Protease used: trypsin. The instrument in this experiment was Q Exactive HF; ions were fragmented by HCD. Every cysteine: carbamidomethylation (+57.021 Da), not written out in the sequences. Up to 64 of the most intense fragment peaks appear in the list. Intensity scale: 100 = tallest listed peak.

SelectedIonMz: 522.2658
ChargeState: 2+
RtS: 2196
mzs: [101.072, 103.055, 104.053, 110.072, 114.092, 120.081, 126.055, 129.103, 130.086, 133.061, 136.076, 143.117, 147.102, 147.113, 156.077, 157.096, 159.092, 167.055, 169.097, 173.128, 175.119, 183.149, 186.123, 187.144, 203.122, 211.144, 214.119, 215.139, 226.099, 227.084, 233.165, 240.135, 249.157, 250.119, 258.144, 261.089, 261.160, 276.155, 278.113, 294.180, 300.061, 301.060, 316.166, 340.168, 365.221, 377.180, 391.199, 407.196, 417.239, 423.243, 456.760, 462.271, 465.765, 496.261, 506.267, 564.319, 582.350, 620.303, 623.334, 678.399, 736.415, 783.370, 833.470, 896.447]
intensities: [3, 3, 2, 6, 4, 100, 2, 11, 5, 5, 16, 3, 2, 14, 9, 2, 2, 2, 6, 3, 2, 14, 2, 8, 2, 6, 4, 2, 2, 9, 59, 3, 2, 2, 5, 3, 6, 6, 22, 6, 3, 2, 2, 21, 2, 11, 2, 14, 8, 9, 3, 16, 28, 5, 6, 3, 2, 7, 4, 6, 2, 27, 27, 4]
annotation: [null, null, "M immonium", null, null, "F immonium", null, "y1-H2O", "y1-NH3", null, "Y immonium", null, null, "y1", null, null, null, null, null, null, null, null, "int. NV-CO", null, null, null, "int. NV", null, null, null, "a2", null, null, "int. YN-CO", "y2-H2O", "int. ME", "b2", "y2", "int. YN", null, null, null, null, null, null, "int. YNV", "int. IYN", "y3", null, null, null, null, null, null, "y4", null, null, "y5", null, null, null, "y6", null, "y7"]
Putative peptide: FIYNVMEK (0.99)
Molecular formula: C49H74N10O13S; Bond coverage: 7 of 7; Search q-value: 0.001; Order not fixed by the main ion series: none